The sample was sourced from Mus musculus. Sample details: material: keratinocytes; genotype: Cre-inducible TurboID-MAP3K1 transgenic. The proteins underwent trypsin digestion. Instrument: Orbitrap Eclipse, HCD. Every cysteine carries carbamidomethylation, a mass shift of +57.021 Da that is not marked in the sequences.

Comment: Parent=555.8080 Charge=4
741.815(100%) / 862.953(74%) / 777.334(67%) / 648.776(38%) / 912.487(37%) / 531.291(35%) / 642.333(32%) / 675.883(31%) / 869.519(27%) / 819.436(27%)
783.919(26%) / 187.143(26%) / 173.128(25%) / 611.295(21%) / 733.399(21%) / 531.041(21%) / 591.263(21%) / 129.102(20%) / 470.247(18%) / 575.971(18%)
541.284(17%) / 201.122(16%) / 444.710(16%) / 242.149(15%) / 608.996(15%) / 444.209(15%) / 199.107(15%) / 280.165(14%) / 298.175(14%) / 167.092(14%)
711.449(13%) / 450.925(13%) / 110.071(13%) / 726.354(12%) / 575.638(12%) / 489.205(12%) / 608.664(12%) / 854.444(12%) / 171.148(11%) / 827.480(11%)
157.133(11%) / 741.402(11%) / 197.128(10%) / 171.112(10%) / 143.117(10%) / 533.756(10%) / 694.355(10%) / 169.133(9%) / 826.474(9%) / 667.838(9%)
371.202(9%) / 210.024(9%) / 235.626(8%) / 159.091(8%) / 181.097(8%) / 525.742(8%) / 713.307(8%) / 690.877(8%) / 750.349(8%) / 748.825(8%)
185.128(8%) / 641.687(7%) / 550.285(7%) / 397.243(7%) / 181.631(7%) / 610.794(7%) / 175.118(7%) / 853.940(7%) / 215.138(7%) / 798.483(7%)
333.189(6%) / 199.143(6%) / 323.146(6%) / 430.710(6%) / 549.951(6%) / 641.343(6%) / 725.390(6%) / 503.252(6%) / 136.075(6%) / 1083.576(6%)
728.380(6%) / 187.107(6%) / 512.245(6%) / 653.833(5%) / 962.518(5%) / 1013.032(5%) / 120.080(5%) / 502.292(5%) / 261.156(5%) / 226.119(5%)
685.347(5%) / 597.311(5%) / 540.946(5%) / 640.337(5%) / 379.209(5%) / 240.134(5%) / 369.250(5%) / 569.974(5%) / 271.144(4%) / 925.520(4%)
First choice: VPTVVSATN[Deamidated]GRVPTVVTAHTGR, probability 0.99
Mods: deamidation on N9
Elemental formula: C95H162N30O31
Calculated monoisotopic mass: 2219.2022 Da
Precursor error: +0.3 ppm
Matched intensity: 42%
From protein: MICAL-like protein 2 (Micall2, Q3TN34)
Residues: 524-545
Species: Mus musculus
Neutral mass: 2219.203 Da
What each peak is: 110.071 imm. H, 169.133 a2, 175.118 y1, 181.097 y5³⁺, 197.128 b2, 235.626 y4²⁺, 271.144 y5²⁺, 280.165 b3-H2O, 298.175 b3, 333.189 y3, 369.250 a4, 371.202 y7²⁺, 397.243 b4, 450.925 y13³⁺, 470.247 y4, 531.041 y21⁴⁺, 531.291 y21⁴⁺ 13C, 541.284 y5, 575.638 y17³⁺, 575.971 y17³⁺ 13C, 608.664 y18³⁺, 608.996 y18³⁺ 13C, 641.687 y19³⁺, 642.333 y6, 675.883 y13²⁺, 690.877 b14²⁺, 733.399 y14²⁺, 741.402 y7, 783.919 y15²⁺, 819.436 y16²⁺, 853.940 y17-H2O²⁺, 854.444 y17-NH3²⁺, 862.953 y17²⁺, 912.487 y18²⁺, 1083.576 b11